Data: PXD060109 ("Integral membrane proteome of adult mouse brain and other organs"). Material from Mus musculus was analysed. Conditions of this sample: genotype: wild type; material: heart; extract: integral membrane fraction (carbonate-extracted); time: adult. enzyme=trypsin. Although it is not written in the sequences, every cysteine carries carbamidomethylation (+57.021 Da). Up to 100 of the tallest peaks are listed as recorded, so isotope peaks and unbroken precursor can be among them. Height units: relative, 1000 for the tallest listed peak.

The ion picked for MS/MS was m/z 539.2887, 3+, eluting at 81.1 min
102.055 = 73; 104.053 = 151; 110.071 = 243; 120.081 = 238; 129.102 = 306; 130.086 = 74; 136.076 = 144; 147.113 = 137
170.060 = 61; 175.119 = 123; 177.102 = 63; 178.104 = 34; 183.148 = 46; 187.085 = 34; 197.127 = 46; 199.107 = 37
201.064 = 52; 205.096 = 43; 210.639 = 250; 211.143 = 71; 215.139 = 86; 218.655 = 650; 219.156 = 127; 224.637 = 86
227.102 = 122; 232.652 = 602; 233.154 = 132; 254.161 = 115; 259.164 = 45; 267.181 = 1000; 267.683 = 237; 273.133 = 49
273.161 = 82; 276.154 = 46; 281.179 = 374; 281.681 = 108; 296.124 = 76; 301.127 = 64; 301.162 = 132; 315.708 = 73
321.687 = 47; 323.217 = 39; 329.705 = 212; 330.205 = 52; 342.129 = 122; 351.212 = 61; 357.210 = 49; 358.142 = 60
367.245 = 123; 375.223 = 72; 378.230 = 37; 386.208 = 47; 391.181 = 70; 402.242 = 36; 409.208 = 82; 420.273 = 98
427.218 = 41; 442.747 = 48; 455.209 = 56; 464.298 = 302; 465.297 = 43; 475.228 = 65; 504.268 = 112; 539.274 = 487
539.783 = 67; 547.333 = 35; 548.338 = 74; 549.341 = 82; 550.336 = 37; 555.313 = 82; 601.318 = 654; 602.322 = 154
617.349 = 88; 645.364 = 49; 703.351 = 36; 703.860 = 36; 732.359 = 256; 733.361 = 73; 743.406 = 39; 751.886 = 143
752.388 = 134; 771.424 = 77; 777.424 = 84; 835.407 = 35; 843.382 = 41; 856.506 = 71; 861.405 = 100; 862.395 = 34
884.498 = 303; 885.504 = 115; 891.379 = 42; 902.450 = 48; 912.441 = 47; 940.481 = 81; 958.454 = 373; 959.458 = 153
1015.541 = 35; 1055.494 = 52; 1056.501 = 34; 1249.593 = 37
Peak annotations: 102.055 [immonium E] | 104.053 [immonium M] | 129.102 [y1-H2O] | 130.086 [y1-NH3] | 147.113 [y1] | 175.119 [b3-H2O++] | 183.148 [a2] | 199.107 [internal PE-CO] | 227.102 [internal PE] | 232.652 [b4++] | 233.154 [b4++ isotope] | 254.161 [internal PR] | 281.179 [b5++] | 281.681 [b5++ isotope] | 301.162 [y5++] | 329.705 [b6++] | 330.205 [b6++ isotope] | 342.129 [internal PES[Formyl]] | 351.212 [internal PRP] | 357.210 [y3-H2O] | 358.142 [internal PEM] | 367.245 [b3] | 375.223 [y3] | 378.230 [b7++] | 442.747 [b8++] | 464.298 [b4] | 465.297 [b4 isotope] | 504.268 [y4] | 601.318 [y5] | 602.322 [y5 isotope] | 732.359 [y6] | 733.361 [y6 isotope] | 751.886 [y13++] | 752.388 [y13++ isotope] | 843.382 [y7-H2O] | 856.506 [a8] | 861.405 [y7] | 884.498 [b8] | 885.504 [b8 isotope] | 958.454 [y8] | 959.458 [y8 isotope] | 1015.541 [b9] | 1055.494 [y9] | 1056.501 [y9 isotope]
Candidate: LPRPPPPEMPES[Formyl]LK
Confidence in the match: very likely
Modifications: formylation on S12; Chemical formula: C73H118N18O21S; Theoretical neutral mass: 1614.8440 Da; Precursor error: +0.2 ppm; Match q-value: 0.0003; Protein: Solute carrier family 25 member 3 (Slc25a3, Q8VEM8); Taxon: Mus musculus